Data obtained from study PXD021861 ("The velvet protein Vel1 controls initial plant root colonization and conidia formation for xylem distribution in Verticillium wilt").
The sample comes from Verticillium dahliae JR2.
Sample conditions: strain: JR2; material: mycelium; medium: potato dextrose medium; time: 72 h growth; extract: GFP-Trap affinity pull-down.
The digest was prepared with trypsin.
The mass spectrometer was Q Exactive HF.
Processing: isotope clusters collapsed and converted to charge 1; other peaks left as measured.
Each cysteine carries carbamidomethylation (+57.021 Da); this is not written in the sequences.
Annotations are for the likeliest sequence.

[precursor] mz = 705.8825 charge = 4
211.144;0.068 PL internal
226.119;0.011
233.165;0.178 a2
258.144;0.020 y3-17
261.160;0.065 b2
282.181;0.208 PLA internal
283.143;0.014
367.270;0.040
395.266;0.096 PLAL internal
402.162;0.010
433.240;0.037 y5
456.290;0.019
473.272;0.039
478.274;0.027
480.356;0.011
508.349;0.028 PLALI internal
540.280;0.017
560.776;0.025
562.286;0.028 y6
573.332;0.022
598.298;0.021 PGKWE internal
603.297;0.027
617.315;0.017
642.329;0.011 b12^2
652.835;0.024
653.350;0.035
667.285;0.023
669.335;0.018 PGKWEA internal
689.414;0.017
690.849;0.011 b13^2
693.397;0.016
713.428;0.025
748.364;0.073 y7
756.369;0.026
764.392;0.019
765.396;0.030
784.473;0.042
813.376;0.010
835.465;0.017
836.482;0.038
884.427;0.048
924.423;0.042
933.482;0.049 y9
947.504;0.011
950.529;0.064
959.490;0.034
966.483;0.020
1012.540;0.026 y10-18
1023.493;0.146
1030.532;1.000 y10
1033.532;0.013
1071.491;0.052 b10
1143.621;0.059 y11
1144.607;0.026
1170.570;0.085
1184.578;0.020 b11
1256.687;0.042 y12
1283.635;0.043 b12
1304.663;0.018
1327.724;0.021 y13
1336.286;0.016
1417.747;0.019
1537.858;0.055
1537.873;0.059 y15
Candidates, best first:
1. IFGPEM(ox)HVSGIVPLALIPGKWEASGAK [99%]
PTMs: oxidation on M6; Formula: C131H206N32O35S; Intensity explained: 65%; Backbone bonds with an ion: 13 of 26; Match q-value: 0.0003